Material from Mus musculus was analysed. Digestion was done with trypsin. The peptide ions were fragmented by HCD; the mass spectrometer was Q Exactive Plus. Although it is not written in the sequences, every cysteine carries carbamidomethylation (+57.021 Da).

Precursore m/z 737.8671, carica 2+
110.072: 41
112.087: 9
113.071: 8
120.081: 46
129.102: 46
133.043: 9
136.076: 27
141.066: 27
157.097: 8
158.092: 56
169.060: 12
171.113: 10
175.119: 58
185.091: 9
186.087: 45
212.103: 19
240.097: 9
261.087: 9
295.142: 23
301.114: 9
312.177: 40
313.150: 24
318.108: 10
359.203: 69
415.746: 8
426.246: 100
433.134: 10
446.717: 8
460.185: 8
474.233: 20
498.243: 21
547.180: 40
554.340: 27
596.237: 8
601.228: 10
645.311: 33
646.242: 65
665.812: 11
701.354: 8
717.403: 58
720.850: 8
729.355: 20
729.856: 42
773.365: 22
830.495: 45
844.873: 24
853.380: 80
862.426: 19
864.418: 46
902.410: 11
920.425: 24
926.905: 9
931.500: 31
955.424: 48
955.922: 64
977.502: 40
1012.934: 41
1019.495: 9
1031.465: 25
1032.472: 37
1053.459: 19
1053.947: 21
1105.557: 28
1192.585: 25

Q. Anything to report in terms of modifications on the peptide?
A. No, none.

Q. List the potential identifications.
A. ANPSQIYNIDPSR [secure, 99%]

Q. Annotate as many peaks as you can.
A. 112.087 R-NH3 immonium, 136.076 Y immonium, 158.092 a2, 169.060 b2-NH3, 175.119 y1, 186.087 b2, 295.142 internal-PSQ-H2O, 313.150 internal-PSQ, 359.203 y3, 474.233 y4, 701.354 y6, 729.355 precursor-NH3^2, 864.418 y7, 977.502 y8, 1105.557 y9, 1192.585 y10

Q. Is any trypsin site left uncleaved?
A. Count: 0.